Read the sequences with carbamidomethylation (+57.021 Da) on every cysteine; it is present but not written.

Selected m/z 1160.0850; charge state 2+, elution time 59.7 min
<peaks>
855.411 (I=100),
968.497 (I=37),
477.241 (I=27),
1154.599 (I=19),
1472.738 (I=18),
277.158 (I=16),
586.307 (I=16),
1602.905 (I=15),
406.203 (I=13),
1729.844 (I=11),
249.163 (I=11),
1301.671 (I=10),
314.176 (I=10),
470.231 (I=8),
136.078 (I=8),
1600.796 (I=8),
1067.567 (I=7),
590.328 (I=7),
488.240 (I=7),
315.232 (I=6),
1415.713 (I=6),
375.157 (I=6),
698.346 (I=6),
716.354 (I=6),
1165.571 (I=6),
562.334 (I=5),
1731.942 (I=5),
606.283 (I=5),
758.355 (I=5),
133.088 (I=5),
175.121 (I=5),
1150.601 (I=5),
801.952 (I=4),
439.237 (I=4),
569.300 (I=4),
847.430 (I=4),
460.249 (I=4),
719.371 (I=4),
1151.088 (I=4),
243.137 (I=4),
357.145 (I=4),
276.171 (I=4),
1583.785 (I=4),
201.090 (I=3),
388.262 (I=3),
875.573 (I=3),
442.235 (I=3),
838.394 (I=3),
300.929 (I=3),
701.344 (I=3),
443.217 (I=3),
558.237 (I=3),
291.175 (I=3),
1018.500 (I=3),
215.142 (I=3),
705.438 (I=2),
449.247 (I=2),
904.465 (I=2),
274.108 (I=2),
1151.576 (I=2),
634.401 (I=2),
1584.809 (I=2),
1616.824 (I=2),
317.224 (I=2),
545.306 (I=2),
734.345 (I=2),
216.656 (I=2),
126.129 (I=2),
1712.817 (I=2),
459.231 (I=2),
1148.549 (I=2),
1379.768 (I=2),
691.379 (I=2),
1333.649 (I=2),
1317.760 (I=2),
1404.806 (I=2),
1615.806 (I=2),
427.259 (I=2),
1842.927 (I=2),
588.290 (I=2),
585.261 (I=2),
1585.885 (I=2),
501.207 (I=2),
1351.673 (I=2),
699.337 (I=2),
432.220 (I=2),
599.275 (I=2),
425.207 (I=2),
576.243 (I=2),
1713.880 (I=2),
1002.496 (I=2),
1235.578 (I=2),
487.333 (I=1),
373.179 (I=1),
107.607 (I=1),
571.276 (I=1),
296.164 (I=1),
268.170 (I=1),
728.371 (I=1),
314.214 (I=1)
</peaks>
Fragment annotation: Y immonium (136.078), y1 (175.121), internal-EA (201.090), internal-LE-CO (215.142), internal-LE (243.137), a2 (249.163), internal-LPG (268.170), y2 (276.171), b2 (277.158), internal-LEA-H2O (296.164), internal-LEA (314.176), b3 (406.203), internal-LEAI (427.259), y3 (439.237), internal-AIEQ (442.235), internal-EAIE (443.217), a4 (449.247), b4-H2O (459.231), b4 (477.241), a5 (562.334), y4 (586.307), b5 (590.328), a6 (691.379), b6 (719.371), y6 (758.355), b7 (847.430), y7 (855.411), y8 (968.497), b9 (1018.500), y9 (1067.567), b10-NH3 (1148.549), precursor-H2O(2+) (1151.088), precursor-NH3(2+) (1151.576), y10 (1154.599), b10 (1165.571), b11-NH3 (1235.578), y11 (1301.671), b12 (1351.673), y12 (1415.713), y13 (1472.738), y14-NH3 (1583.785), y14 (1600.796), y15-NH3 (1712.817), y15 (1729.844), y16 (1842.927)
Candidate sequences:
#1 YLEAIEQGNFSVLPGDFYTR (almost certain, 99%)
Modifications: none
Theoretical neutral mass: 2318.1219 Da
Mass error: +14.5 ppm
Bonds covered: 17 of 19
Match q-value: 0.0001
Measured neutral mass: 2318.155 Da

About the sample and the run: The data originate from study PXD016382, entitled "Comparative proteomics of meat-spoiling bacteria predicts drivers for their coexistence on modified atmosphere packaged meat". Sample conditions: material: bacterial cells; medium: meat simulation medium; time: exponential growth phase. The sample was digested using trypsin. Acquired on Q Exactive HF-X with HCD.